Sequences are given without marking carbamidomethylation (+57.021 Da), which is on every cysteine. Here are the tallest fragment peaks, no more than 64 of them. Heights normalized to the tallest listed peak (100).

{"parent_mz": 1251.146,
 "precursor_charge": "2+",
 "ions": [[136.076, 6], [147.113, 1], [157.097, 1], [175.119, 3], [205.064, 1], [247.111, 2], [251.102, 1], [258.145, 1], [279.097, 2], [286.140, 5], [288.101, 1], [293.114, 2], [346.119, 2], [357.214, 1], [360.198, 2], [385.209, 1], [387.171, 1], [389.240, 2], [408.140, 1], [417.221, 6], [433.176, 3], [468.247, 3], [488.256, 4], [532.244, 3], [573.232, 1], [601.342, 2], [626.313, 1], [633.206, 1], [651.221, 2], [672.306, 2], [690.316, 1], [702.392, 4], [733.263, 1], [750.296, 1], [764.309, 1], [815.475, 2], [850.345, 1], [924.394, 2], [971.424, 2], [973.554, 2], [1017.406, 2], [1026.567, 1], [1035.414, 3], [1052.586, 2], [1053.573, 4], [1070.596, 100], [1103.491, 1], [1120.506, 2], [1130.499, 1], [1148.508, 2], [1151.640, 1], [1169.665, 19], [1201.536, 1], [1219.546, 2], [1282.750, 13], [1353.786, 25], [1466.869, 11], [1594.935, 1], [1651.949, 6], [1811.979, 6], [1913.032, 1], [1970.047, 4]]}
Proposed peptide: VGEVM[+15.9949]GTCGQIALVPGTLTLAGGGAR
Reliability: 0.99
Also possible: none
Mods: oxidation on M5; Molecular formula: C105H181N31O35S2; Theoretical neutral mass: 2500.2778 Da; Intensity explained: 88%; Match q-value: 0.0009; Precursor neutral mass: 2500.277 Da; Order not fixed by the main ion series: V1-G2, P15-T17, G23-A25
Ions assigned: 1070.60 [y12]; 1353.79 [y15]; 1169.67 [y13]; 1282.75 [y14]; 1466.87 [y16]; 1651.95 [y18]; 1811.98 [y19]; 417.22 [y5]; 286.14 [b3]; 488.26 [y6]; 1053.57 [y12-NH3]; 1970.05 [y21]; 702.39 [y8]; 433.18 [int. GEVM[+15.9949]]; 175.12 [y1]; 468.25 [b5-CH4SO]; 532.24 [b5]; 601.34 [y7]; 247.11 [int. VM[+15.9949]]; 672.31 [b7-H2O]; 815.48 [y9]; 346.12 [int. CGQ]; 1148.51 [b11]; 1017.41 [b10-H2O]; 1052.59 [y12-H2O]; 971.42 [b10-CH4SO]; 1219.55 [b12]; 360.20 [y4]; 1120.51 [a11]; 205.06 [int. M[+15.9949]G]; 385.21 [b4]; 258.15 [a3]; 626.31 [b7-CH4SO]; 157.10 [b2]; 1130.50 [b11-H2O]; 1201.54 [b12-H2O]; 1913.03 [y20]; 690.32 [b7]; 1594.94 [y17]; 357.21 [a4]; 850.35 [b8]

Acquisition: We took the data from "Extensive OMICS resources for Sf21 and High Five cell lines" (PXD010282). Organisms in this study: Spodoptera frugiperda and Trichoplusia ni. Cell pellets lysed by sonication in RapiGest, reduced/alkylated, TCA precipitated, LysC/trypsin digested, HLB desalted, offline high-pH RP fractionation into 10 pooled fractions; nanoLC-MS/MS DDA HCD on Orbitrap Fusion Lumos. Sample details: strain: Sf21; material: cells; extract: tryptic peptides, high pH reversed-phase prefractionated; method: MaxQuant Andromeda peak list, HCD FTMS. Peptides were produced with trypsin as the protease. Fragments with a clear isotope pattern were recalculated as singly charged ions.